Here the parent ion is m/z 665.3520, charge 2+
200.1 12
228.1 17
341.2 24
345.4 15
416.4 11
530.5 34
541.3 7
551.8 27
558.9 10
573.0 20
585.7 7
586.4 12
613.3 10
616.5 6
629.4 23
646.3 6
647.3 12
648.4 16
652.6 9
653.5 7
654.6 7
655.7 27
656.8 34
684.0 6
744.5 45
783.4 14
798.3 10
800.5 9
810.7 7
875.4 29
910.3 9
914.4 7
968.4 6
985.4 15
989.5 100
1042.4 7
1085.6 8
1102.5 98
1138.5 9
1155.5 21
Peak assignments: 345.4 (y3 +GIR), 416.4 (y4 +A), 530.5 (y5 +N), 629.4 (y6 +V), 744.5 (y7 +D), 875.4 (y8 +M), 989.5 (y9 +N), 1102.5 (y10 +I), 551.8 (y10++), 228.1 (b2 +NI), 341.2 (b3 +I), 586.4 (b5 +NM), 800.5 (b7 +DV), 914.4 (b8 +N), 985.4 (b9 +A), 1042.4 (b10 +G), 1155.5 (b11 +I), 1085.6 (y10-NH3), 783.4 (b7-NH3), 968.4 (b9-NH3), 1138.5 (b11-NH3), 200.1 (a2), 656.8 (precursor-H2O++)
Peptide: NIINMDVNAGIR
How sure: 0.99
Modified residues: none | Calculated mass: 1328.6871 Da | Matched intensity: 77% | Cleavages seen: 10 of 11 | Measured neutral mass: 1328.689 Da | Residues whose order the peaks leave open: N1-I2

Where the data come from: The study's record names Bathymodiolus thermophilus and Bathymodiolus azoricus. Experimental condition: material: gill tissue. Proteolysis: trypsin. Fragments were measured at unit resolution, so match them within 0.5 m/z.